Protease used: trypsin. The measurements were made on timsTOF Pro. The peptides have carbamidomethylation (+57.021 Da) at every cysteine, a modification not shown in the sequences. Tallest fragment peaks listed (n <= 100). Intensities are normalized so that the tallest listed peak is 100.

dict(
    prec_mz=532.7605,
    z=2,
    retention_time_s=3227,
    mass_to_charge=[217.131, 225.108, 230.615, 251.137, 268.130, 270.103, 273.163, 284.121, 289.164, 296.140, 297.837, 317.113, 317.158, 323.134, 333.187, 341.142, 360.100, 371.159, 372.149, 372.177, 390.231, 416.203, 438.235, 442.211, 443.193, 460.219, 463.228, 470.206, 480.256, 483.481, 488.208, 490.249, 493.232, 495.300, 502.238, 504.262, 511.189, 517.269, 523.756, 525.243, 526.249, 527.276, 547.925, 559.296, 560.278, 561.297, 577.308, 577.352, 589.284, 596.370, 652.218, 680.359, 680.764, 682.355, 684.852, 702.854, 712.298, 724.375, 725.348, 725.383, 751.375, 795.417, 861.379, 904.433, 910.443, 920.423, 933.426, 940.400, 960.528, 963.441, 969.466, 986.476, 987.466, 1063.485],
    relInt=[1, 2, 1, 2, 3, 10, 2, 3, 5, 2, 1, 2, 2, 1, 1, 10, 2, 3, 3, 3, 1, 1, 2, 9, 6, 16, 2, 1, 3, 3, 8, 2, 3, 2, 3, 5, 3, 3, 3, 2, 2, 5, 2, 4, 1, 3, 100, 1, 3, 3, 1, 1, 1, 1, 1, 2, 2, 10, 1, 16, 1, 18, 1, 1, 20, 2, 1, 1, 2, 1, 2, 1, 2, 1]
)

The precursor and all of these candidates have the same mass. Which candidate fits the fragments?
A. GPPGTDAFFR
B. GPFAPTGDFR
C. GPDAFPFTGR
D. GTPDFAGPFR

Answer: C, GPDAFPFTGR. The matched b and y ions number 1 for A, 1 for B, 8 for C and 1 for D.

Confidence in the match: 99%
Ions assigned:
* 333.187 = y3
* 480.256 = y4
* 577.308 = y5
* 724.375 = y6
* 795.417 = y7
* 910.443 = y8
* 341.142 = b4
* 488.208 = b5
* 463.228 = y4-NH3
* 559.296 = y5-H2O
* 560.278 = y5-NH3
* 323.134 = b4-H2O
* 470.206 = b5-H2O
* 460.219 = a5
* 523.756 = prec-H2O++
* 284.121 = internal PDA